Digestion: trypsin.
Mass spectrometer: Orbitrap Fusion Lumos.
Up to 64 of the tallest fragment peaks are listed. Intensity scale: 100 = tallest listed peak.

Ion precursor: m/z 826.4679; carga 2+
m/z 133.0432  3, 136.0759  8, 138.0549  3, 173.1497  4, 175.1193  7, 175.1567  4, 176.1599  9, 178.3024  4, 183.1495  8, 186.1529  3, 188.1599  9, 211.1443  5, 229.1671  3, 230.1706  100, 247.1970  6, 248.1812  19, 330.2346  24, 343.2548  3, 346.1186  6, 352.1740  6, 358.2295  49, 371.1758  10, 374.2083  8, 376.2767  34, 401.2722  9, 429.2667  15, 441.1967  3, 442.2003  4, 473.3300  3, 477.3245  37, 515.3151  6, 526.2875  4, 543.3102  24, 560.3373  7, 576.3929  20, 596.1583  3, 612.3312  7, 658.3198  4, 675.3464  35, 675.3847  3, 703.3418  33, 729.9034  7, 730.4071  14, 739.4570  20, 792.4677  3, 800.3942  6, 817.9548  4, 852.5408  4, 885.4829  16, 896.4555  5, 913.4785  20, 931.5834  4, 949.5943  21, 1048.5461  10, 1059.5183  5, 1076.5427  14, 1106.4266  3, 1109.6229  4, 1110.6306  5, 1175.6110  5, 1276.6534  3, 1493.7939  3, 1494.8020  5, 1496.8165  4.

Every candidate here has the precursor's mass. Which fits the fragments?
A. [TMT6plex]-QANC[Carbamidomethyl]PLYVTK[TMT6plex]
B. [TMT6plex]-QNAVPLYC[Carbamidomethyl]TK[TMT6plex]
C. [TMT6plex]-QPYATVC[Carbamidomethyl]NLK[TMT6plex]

A, peptide [TMT6plex]-QANC[Carbamidomethyl]PLYVTK[TMT6plex]. Matched b and y ions per candidate: 16 for A, 7 for B and 3 for C.

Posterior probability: 0.99
Matched peaks:
133.0432  immonium C(cam)
136.0759  immonium Y
183.1495  int(PL-CO)
211.1443  int(PL)
230.1706  intact tag
330.2346  a(1)
346.1186  int(ANC[Carbamidomethyl])
358.2295  b(1)
371.1758  int(C[Carbamidomethyl]PL)
374.2083  int(PLY)
376.2767  y(1)
401.2722  a(2)
429.2667  b(2)
477.3245  y(2)
515.3151  a(3)
526.2875  b(3)-NH3
543.3102  b(3)
576.3929  y(3)
675.3464  a(4)
703.3418  b(4)
739.4570  y(4)
800.3942  b(5)
817.9548  prec-NH3 2+
852.5408  y(5)
885.4829  a(6)
896.4555  b(6)-NH3
913.4785  b(6)
931.5834  y(6)-H2O
949.5943  y(6)
1048.5461  a(7)
1059.5183  b(7)-NH3
1076.5427  b(7)
1109.6229  y(7)
1110.6306  y(7) 13C
1175.6110  b(8)
1276.6534  b(9)